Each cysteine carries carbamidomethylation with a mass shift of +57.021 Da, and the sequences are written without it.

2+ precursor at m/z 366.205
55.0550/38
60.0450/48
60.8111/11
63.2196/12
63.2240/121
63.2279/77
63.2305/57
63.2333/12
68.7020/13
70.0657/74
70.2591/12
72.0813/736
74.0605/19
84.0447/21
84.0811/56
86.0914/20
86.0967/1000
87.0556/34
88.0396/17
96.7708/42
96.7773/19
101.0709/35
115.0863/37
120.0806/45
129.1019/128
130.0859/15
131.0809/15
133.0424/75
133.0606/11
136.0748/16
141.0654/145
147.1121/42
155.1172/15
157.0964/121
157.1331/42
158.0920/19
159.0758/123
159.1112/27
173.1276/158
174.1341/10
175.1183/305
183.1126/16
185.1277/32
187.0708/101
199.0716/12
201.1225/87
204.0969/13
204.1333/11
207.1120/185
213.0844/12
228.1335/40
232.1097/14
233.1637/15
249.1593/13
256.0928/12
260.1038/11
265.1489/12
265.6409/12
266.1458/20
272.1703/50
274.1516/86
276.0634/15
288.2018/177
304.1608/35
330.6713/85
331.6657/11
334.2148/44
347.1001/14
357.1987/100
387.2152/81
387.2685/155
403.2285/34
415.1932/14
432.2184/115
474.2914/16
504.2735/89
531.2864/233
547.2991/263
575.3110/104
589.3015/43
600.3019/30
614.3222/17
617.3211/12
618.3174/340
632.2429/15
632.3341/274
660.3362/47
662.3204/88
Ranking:
* VGATLDR, probability 95%
Intensity explained: 43% | Bonds covered: 5 of 6 | Observed mass: 730.395 Da | Stretches of unproven order: L5-D6
What each peak is:
- 72.0813: immonium V
- 74.0605: immonium T
- 86.0967: immonium L/I
- 88.0396: immonium D
- 129.1019: a2
- 157.0964: b2
- 158.0920: y1-17
- 175.1183: y1
- 228.1335: b3
- 357.1987: prec-18^2+
- 403.2285: y3
- 504.2735: y4
- 575.3110: y5
- 614.3222: y6-18
- 632.3341: y6

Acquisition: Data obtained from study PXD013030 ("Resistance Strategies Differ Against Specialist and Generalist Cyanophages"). Recorded for this sample: organism: Synechococcus; treatment: cyanophage infection. Digest: trypsin. Note that the data were acquired on Q Exactive with HCD fragmentation.